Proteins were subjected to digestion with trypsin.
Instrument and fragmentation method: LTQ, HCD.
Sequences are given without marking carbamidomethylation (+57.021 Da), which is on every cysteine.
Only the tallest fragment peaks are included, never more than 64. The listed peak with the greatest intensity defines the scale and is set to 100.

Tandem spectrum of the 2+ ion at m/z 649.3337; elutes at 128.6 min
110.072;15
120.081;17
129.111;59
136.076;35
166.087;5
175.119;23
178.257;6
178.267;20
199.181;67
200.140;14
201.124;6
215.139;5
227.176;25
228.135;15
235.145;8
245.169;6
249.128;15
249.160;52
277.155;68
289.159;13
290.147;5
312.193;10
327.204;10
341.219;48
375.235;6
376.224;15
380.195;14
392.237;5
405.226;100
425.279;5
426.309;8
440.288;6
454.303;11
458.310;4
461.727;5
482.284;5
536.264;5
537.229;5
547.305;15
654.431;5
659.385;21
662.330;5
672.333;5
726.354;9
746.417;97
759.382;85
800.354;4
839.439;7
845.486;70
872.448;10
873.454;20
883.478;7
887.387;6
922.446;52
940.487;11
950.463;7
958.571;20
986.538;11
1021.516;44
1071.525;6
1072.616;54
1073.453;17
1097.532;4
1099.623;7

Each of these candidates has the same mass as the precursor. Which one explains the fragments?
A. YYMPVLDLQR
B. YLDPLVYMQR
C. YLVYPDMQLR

C, YLVYPDMQLR.

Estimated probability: 0.99
Assignments: y1 at 175.119; y4 at 547.305; y5 at 662.330; y6 at 759.382; y6^2 at 380.195; y7 at 922.446; y7^2 at 461.727; y8 at 1021.516; b2 at 277.155; b3 at 376.224; a2 at 249.160; imm(Y) at 136.076
Apparently also in the isolation window: LINLVSGQVSIR (2+), giving b2 at 227.176; b3 at 341.219; y3 at 375.235; b4 at 454.303; y6 at 659.385; y7 at 746.417; y8 at 845.486; y9 at 958.571; y10 at 1072.616